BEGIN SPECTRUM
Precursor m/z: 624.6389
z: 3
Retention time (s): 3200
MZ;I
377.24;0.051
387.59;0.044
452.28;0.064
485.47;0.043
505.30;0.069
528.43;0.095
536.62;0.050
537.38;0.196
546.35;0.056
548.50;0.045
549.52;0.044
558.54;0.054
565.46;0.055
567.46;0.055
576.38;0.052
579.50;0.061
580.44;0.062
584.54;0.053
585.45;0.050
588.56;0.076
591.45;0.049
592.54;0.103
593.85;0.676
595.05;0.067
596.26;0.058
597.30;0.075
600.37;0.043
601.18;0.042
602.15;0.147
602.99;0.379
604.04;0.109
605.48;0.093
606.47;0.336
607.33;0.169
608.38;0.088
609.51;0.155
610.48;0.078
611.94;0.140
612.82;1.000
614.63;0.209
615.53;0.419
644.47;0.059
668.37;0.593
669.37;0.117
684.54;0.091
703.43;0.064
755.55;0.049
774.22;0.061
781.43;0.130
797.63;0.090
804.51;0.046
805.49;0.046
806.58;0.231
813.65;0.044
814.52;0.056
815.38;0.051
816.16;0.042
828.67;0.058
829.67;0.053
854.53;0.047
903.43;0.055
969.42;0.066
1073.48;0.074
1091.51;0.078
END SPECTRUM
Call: IEAFNQAESTIYQTEK (prob. 0.99)
Molecular formula: C82H126N20O30
Calculated monoisotopic mass: 1870.8949 Da
Precursor mass error: -0.0 ppm
Bonds covered: 6 of 15
Protein match: Chaperone protein DnaK (dnaK, Q182E8)
Location: 505-520
Species: Clostridioides difficile
Residues whose order the peaks leave open: I1-Q6, A7-E8, S9-T10, T14-K16
Peaks accounted for: 377.24 y3+; 485.47 y8++; 505.30 y4+; 537.38 b10-H2O++; 593.85 b11-H2O++; 602.99 b11++; 668.37 y5+; 669.37 y5+ isotope; 684.54 b12++; 703.43 b6+; 781.43 y6+; 806.58 y14-H2O++; 903.43 b8+; 969.42 y8+; 1091.51 b10+

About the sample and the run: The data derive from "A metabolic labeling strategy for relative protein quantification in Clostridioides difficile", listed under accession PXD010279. The sample was taken from Clostridioides difficile 630. The sample: strain: 630Δerm; material: cells; extract: cytosolic protein fraction; medium: brain heart infusion (BHI) complex medium; time: early stationary phase; internal standard: 15N-labelled cells grown on 15N-CDCM. Enzymatic digestion was performed using trypsin. MS/MS on LTQ Orbitrap Velos, fragmentation by CID. Low-resolution MS/MS; allow 0.5 m/z on fragment masses.